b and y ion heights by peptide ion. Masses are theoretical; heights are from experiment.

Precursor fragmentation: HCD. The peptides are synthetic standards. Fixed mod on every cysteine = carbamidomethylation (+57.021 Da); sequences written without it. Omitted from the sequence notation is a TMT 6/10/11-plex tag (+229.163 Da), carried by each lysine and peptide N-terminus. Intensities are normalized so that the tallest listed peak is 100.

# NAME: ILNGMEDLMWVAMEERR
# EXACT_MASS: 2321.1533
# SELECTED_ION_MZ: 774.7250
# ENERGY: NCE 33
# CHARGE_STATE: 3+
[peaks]
mz:166.114 rel:52 id:y2 2+
mz:175.119 rel:76 id:y1
mz:230.635 rel:16 id:y3 2+
mz:295.156 rel:2 id:y4 2+
mz:331.220 rel:24 id:y2
mz:343.254 rel:44 id:b1
mz:360.677 rel:3 id:y5 2+
mz:396.195 rel:9 id:y6 2+
mz:445.729 rel:8 id:y7 2+
mz:456.338 rel:20 id:b2
mz:460.263 rel:11 id:y3
mz:538.769 rel:17 id:y8 2+
mz:570.381 rel:17 id:b3
mz:589.305 rel:7 id:y4
mz:604.289 rel:6 id:y9 2+
mz:627.403 rel:34 id:b4
mz:660.831 rel:34 id:y10 2+
mz:718.345 rel:10 id:y11 2+
mz:720.346 rel:10 id:y5
mz:758.443 rel:21 id:b5
mz:791.383 rel:21 id:y6
mz:887.486 rel:12 id:b6
mz:890.451 rel:16 id:y7
mz:933.918 rel:4 id:y15 2+
mz:990.460 rel:6 id:y16 2+
mz:1002.513 rel:100 id:b7
mz:1076.531 rel:31 id:y8
mz:1115.597 rel:39 id:b8
mz:1207.571 rel:5 id:y9
mz:1246.637 rel:37 id:b9
mz:1432.717 rel:4 id:b10

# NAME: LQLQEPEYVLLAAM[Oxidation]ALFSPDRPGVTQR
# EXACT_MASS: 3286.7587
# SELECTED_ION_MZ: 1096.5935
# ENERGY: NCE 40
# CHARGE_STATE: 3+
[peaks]
mz:175.119 rel:45 id:y1
mz:303.178 rel:8 id:y2
mz:329.188 rel:1 id:y6 2+
mz:343.254 rel:67 id:b1
mz:404.225 rel:7 id:y3
mz:407.238 rel:51 id:y7 2+
mz:471.313 rel:87 id:b2
mz:503.294 rel:2 id:y4
mz:513.278 rel:12 id:y9 2+
mz:556.794 rel:3 id:y10 2+
mz:560.315 rel:5 id:y5
mz:584.397 rel:43 id:b3
mz:630.328 rel:3 id:y11 2+
mz:657.368 rel:64 id:y6
mz:686.870 rel:3 id:y12 2+
mz:712.456 rel:59 id:b4
mz:722.389 rel:16 id:y13 2+
mz:813.469 rel:39 id:y7
mz:841.498 rel:100 id:b5
mz:923.486 rel:2 id:y17 2+
mz:928.496 rel:1 id:y8
mz:938.551 rel:3 id:b6
mz:1025.549 rel:3 id:y9
mz:1067.593 rel:48 id:b7
mz:1112.581 rel:2 id:y10
mz:1230.657 rel:21 id:b8
mz:1259.649 rel:2 id:y11
mz:1288.662 rel:3 id:y23 2+
mz:1329.725 rel:13 id:b9
mz:1372.733 rel:2 id:y12
mz:1442.778 rel:11 id:b24 2+
mz:1443.770 rel:11 id:y13

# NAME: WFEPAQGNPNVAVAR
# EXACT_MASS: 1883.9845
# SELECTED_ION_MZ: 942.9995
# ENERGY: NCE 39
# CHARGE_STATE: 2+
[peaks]
mz:175.119 rel:33 id:y1
mz:246.156 rel:8 id:y2
mz:345.224 rel:6 id:y3
mz:416.250 rel:100 id:b1
mz:515.330 rel:8 id:y5
mz:563.318 rel:49 id:b2
mz:597.323 rel:1 id:y12 2+
mz:629.373 rel:2 id:y6
mz:692.361 rel:87 id:b3
mz:726.426 rel:29 id:y7
mz:789.413 rel:6 id:b4
mz:840.469 rel:5 id:y8
mz:860.450 rel:12 id:b5
mz:897.490 rel:17 id:y9
mz:988.509 rel:11 id:b6
mz:1025.549 rel:8 id:y10
mz:1045.530 rel:6 id:b7
mz:1096.586 rel:8 id:y11
mz:1159.573 rel:22 id:b8
mz:1193.639 rel:95 id:y12
mz:1322.681 rel:17 id:y13
mz:1370.669 rel:2 id:b10
mz:1469.737 rel:21 id:b11

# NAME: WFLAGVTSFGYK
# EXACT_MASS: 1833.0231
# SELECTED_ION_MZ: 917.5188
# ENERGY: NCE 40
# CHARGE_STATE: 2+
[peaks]
mz:376.276 rel:60 id:y1
mz:416.250 rel:100 id:b1
mz:539.339 rel:21 id:y2
mz:563.318 rel:98 id:b2
mz:596.361 rel:42 id:y3
mz:676.402 rel:52 id:b3
mz:743.429 rel:20 id:y4
mz:747.439 rel:38 id:b4
mz:804.461 rel:47 id:b5
mz:830.461 rel:21 id:y5
mz:931.509 rel:27 id:y6
mz:1004.577 rel:7 id:b7
mz:1030.577 rel:4 id:y7
mz:1087.599 rel:18 id:y8
mz:1091.609 rel:3 id:b8
mz:1158.636 rel:15 id:y9
mz:1271.720 rel:5 id:y10

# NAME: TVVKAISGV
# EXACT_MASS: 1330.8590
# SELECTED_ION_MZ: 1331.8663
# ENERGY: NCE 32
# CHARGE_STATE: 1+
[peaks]
mz:331.218 rel:6 id:b1
mz:430.286 rel:19 id:b2
mz:529.355 rel:23 id:b3
mz:803.519 rel:30 id:y6
mz:886.613 rel:82 id:b4
mz:902.587 rel:20 id:y7
mz:957.650 rel:100 id:b5
mz:1001.656 rel:11 id:y8
mz:1070.734 rel:81 id:b6
mz:1157.766 rel:39 id:b7
mz:1214.787 rel:16 id:b8

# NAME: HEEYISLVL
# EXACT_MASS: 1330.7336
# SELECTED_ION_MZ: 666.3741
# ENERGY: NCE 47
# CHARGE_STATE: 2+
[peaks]
mz:132.102 rel:3 id:y1
mz:231.170 rel:6 id:y2
mz:367.229 rel:40 id:b1
mz:394.692 rel:15 id:b4 2+
mz:496.272 rel:39 id:b2
mz:625.314 rel:100 id:b3
mz:788.378 rel:45 id:b4
mz:901.462 rel:7 id:b5
mz:988.494 rel:3 id:b6